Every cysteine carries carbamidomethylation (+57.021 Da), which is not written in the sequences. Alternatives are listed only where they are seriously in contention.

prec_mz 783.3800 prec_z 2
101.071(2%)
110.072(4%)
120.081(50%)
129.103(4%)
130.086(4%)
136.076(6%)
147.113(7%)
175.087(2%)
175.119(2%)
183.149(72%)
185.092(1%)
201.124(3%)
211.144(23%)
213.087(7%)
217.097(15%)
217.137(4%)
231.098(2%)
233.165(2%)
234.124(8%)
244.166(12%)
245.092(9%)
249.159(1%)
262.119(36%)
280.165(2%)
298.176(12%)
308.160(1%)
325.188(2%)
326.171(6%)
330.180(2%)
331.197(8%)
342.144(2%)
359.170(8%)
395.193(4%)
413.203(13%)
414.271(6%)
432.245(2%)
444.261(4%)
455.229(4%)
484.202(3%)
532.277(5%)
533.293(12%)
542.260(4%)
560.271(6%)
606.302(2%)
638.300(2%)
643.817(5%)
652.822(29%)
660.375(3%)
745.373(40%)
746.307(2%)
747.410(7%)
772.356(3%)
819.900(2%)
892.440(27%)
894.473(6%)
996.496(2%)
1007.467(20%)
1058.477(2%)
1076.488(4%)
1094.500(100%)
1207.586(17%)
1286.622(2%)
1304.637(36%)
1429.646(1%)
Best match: FNPISDFPDTTSPK
Certainty: secure
Modified residues: none; Formula: C71H104N16O24; Theoretical neutral mass: 1564.7409 Da; Explained intensity: 85%; Cleavages seen: 11 of 13; Source protein: Kininogen-1 (KNG1, P01042); Protein positions: 600-613; Protein's organism: Homo sapiens; Measured neutral mass: 1564.745 Da
Assigned peaks:
- 147.11: y1
- 244.17: y2
- 331.20: y3
- 432.25: y4
- 533.29: y5
- 745.37: y7
- 892.44: y8
- 1007.47: y9
- 1094.50: y10
- 1207.59: y11
- 1304.64: y12
- 652.82: y12++
- 262.12: b2
- 359.17: b3
- 129.10: y1-H2O
- 130.09: y1-NH3
- 1076.49: y10-H2O
- 1286.62: y12-H2O
- 643.82: y12-H2O++
- 245.09: b2-NH3
- 342.14: b3-NH3
- 455.23: b4-NH3
- 542.26: b5-NH3
- 234.12: a2
- 183.15: int PI-CO
- 185.09: int SP
- 201.12: int IS
- 211.14: int PI
- 213.09: int PD
- 280.17: int PIS-H2O
- 298.18: int PIS
- 325.19: int NPI
- 413.20: int PISD
- 560.27: int PISDF
- 120.08: immonium F

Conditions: Material from Homo sapiens was analysed. Experimental condition: extract: depleted plasma, basic reversed-phase peptide fraction; fraction: 1. The data were collected using HCD fragmentation.